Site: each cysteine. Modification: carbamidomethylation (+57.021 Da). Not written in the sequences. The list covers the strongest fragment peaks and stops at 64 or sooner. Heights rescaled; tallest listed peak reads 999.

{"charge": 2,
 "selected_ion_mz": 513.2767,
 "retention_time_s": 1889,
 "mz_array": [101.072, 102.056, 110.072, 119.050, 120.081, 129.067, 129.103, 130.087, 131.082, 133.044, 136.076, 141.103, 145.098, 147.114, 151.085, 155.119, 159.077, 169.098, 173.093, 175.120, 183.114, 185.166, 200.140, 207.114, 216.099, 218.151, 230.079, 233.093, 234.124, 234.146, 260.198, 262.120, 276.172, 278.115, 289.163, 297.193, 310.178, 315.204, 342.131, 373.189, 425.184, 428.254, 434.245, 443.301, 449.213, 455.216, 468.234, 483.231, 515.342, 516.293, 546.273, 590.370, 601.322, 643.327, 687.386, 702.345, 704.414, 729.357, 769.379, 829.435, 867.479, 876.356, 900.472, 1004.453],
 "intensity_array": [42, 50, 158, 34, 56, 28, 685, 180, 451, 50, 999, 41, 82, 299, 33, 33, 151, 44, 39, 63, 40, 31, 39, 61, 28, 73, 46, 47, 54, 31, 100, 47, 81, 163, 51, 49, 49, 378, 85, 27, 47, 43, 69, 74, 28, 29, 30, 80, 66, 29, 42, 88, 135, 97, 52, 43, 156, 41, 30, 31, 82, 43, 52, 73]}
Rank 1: SAYNFKPAK
Match confidence: 99%
PTMs: none; Precursor mass error: +4.5 ppm; Intensity explained: 68%; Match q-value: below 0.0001; Source protein: Mitochondrial 54S ribosomal protein YmL20 (CAALFM_C503410CA, Q59QT4); Protein positions: 29-37; Taxon: Candida albicans; Observed mass: 1024.539 Da; Stretches of unproven order: S1-A2
Peaks accounted for: imm F (120.08), y1-18 (129.10), y1-17 (130.09), a2 (131.08), imm Y (136.08), int(PA-28) (141.10), y1 (147.11), b2 (159.08), int(PA) (169.10), y2-18 (200.14), y2 (218.15), int(NF-28) (234.12), int(NF) (262.12), int(FK) (276.17), int(YN) (278.12), y3-18 (297.19), y3 (315.20), int(YNF) (425.18), y7^2+ (434.25), y4 (443.30), y5 (590.37), y6-17 (687.39), y6 (704.41), y7 (867.48)

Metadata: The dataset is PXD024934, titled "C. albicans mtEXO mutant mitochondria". Source organism: Candida albicans. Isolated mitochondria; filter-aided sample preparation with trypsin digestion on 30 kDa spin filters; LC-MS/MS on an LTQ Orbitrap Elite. Sample conditions: material: isolated mitochondria; extract: FASP trypsin digest. Proteolytic enzyme: trypsin. Spectra were recorded on LTQ Orbitrap Elite using HCD fragmentation.